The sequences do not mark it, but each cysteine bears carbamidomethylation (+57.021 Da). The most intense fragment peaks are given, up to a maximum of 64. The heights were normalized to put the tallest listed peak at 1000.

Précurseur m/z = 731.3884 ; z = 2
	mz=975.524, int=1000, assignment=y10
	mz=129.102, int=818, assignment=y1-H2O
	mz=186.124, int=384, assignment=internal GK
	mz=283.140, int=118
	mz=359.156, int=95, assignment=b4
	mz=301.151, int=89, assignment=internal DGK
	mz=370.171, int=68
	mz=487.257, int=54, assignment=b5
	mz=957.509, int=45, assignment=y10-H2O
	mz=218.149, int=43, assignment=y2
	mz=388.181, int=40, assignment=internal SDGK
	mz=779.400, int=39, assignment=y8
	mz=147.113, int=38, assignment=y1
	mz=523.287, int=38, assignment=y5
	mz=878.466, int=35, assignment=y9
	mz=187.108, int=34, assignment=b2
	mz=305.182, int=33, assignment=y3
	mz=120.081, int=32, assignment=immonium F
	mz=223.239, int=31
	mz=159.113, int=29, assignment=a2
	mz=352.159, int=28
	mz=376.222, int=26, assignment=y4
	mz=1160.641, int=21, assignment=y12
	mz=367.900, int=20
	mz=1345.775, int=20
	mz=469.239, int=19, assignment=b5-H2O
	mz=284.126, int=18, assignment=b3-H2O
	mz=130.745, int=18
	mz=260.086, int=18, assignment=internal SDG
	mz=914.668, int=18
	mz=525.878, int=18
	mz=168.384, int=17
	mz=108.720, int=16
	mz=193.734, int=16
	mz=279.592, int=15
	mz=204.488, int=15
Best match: VSDGKPVANAFASAK, 0.99
Mods: none
Formula: C64H104N18O21
Theoretical neutral mass: 1460.7623 Da
Intensity explained: 88%
Cleavages seen: 11 of 14
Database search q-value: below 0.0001
Measured neutral mass: 1460.762 Da
Order taken from the database: V1-S2, A8-A10

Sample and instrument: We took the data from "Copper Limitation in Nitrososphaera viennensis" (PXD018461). Species: Nitrososphaera viennensis EN76. Conditions of this sample: strain: EN76; material: cells; treatment: copper limitation (TETA chelator); time: 13 days; extract: TRIzol protein extract. Digest: trypsin. Instrument: Q Exactive Plus. Processing: isotope clusters collapsed and converted to charge 1; other peaks left as measured.